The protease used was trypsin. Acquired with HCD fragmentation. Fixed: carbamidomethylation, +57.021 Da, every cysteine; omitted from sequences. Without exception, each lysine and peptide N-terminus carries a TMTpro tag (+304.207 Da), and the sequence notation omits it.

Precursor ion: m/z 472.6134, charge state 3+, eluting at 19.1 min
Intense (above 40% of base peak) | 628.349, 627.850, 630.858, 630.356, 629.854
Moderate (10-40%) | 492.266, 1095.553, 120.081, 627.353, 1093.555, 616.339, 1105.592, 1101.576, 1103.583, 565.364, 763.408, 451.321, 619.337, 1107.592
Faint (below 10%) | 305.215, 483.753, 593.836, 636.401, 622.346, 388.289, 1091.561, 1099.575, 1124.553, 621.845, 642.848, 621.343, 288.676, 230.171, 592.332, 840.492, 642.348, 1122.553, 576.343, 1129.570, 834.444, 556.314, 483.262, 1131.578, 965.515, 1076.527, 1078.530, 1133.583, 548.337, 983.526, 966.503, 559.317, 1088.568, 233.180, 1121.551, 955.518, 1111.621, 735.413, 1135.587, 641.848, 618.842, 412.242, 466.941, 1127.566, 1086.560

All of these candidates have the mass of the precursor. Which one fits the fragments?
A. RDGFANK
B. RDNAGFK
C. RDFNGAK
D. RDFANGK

A; RDGFANK. Number of matched b and y ions: 9 for A, 7 for B, 7 for C and 7 for D.

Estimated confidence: very high, 99%
Labelled peaks:
ion	m/z
immonium F	120.081
b2^2	288.676
tag ion	305.215
y1	451.321
prec-NH3^3	466.941
b6^2	483.262
b2-NH3	559.317
y2	565.364
b2	576.343
b3-NH3	616.339
y3	636.401
b4-NH3	763.408
b5-NH3	834.444
y5	840.492
y6	955.518
b6	965.515